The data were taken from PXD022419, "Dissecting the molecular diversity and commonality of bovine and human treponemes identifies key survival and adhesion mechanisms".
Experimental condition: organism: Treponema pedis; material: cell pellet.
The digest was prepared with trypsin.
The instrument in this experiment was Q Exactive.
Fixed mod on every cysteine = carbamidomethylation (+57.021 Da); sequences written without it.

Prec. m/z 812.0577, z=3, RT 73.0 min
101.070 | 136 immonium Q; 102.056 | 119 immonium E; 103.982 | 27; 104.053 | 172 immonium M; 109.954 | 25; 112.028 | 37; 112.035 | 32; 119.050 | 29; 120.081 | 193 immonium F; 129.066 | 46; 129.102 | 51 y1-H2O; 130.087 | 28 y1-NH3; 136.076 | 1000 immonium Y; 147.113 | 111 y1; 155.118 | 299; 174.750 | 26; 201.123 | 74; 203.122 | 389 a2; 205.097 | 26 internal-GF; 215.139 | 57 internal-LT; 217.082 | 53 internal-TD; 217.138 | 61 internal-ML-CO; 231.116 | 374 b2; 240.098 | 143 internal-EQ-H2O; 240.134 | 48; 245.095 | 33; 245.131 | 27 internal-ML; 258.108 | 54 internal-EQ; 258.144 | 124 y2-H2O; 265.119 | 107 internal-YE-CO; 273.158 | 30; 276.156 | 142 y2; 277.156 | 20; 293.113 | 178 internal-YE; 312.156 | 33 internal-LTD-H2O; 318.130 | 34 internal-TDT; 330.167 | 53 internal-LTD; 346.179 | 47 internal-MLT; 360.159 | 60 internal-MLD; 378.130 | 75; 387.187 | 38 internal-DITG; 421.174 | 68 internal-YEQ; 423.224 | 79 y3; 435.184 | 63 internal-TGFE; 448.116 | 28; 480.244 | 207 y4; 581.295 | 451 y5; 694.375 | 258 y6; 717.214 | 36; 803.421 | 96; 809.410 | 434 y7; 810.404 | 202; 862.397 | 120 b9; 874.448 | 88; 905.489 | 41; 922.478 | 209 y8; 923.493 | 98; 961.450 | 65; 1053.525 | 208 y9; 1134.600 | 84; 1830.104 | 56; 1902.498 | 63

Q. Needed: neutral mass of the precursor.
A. In daltons, 2433.151, from (m/z − 1.00728) × 3.

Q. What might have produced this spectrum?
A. VMLTDTSGGVYEQMLDITGFEK
Confidence in the match: 99%

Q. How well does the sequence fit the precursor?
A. With a calculated m/z of 812.0554, the error comes to +2.8 ppm.